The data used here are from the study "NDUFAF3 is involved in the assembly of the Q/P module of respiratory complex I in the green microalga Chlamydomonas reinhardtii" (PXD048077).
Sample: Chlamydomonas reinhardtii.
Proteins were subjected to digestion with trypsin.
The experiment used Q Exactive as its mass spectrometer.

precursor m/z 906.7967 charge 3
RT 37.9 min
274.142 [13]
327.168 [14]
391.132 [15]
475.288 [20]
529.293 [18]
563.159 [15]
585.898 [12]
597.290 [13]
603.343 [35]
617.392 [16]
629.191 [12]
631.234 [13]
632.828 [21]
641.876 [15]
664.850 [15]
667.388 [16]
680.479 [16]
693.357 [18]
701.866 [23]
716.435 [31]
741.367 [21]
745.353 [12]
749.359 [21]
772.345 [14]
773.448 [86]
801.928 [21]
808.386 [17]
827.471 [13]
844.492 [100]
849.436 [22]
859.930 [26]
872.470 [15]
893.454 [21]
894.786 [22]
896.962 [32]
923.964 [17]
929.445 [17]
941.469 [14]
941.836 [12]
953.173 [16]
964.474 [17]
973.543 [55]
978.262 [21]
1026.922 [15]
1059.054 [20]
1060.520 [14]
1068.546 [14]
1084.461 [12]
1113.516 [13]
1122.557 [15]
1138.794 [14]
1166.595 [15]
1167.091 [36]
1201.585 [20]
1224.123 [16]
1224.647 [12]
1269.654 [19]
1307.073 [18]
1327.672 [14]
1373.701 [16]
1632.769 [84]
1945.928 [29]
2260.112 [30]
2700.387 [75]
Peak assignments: b3 = 274.142 | y5 = 475.288 | b6 = 529.293 | y6 = 603.343 | b15-NH3^2 = 664.850 | b16-NH3^2 = 693.357 | b16^2 = 701.866 | y7 = 716.435 | y8 = 773.448 | b18-NH3^2 = 808.386 | y9-NH3 = 827.471 | y9 = 844.492 | y18-H2O^2 = 849.436 | y19-NH3^2 = 893.454 | b20-NH3^2 = 929.445 | b21-H2O^2 = 964.474 | y10 = 973.543 | b12 = 1060.520 | b24^2 = 1122.557 | y25^2 = 1166.595 | y25^2+i = 1167.091 | b26^2 = 1201.585 | b15-H2O = 1327.672 | y14 = 1373.701 | b18 = 1632.769 | b21 = 1945.928
Suggested sequence: SSVIAADKSGSGALTGDDLEAGLQSAGLK
ID confidence: almost certain, 99%
Formula: C113H192N32O45
Monoisotopic mass: 2717.3719 Da
Matched intensity: 52%
Bonds covered: 14 of 28
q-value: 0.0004
Protein: RIB72 protein (CHLRE_02g091700v5, Q8LKK4)